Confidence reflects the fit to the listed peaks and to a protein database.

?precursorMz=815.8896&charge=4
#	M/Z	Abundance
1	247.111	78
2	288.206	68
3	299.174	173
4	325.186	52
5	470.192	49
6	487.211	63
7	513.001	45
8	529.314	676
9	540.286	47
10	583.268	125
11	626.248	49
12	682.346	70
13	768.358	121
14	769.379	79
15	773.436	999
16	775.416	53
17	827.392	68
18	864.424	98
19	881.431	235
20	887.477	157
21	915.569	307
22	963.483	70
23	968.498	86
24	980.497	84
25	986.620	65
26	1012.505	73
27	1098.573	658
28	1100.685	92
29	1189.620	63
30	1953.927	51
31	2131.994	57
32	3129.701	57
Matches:
- QGIPDEQIVVMM(+15.99)YDDIANNPNNPFPGSIR [tentative]
- QGIPDEQIVVM(+15.99)MYDDIANNPNNPFPGSIR [tentative]
Positional isomers that this scan does not fully resolve.
Precursor neutral mass: 3259.529 Da
Assigned peaks (top candidate): 288.21 = y2 | 299.17 = b3 | 470.19 = internal PDEQ | 529.31 = y5 | 682.35 = internal PDEQIV | 768.36 = b7 | 773.44 = y7 | 864.42 = b8-NH3 | 881.43 = b8 | 887.48 = y8 | 963.48 = b9-NH3 | 980.50 = b9 | 1098.57 = y10

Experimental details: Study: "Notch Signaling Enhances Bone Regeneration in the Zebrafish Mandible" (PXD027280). The specimen is from Danio rerio. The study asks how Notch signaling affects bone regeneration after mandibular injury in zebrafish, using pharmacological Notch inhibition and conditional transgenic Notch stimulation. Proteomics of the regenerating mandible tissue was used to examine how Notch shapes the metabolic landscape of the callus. Sample details: material: regenerating mandible tissue. Protease: trypsin. Run on Q Exactive HF. Fragment m/z values are singly charged equivalents where a charge could be assigned, and as recorded otherwise.